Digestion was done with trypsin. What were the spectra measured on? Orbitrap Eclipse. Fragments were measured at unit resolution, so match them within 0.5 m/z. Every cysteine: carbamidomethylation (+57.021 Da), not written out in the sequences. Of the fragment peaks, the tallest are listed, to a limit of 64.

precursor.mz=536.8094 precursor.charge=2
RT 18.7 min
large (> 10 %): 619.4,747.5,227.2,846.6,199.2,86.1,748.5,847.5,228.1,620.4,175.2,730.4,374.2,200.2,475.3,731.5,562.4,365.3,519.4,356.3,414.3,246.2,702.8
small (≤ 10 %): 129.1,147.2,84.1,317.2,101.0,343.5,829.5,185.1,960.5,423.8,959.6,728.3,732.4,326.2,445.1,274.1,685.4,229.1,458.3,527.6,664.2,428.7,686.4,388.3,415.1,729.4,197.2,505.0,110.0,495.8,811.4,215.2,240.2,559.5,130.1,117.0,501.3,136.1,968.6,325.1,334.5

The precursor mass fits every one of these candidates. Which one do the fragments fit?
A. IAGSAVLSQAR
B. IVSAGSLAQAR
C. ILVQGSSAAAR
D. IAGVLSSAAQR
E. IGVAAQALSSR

Answer: C, ILVQGSSAAAR. b and y ions with a match: 6 for A, 7 for B, 15 for C, 7 for D and 4 for E.

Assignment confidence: 99%
Peak annotations: y1 at 175.2 | a2 at 199.2 | b2 at 227.2 | y2 at 246.2 | y3 at 317.2 | b3 at 326.2 | y8-18^2+ at 365.3 | y8^2+ at 374.2 | y4 at 388.3 | y9^2+ at 423.8 | y5-17 at 458.3 | y5 at 475.3 | y6 at 562.4 | y7 at 619.4 | y7 13C at 620.4 | b7 at 685.4 | y8-17 at 730.4 | y8 at 747.5 | y8 13C at 748.5 | y9-17 at 829.5 | y9 at 846.6 | y9 13C at 847.5 | y10 at 959.6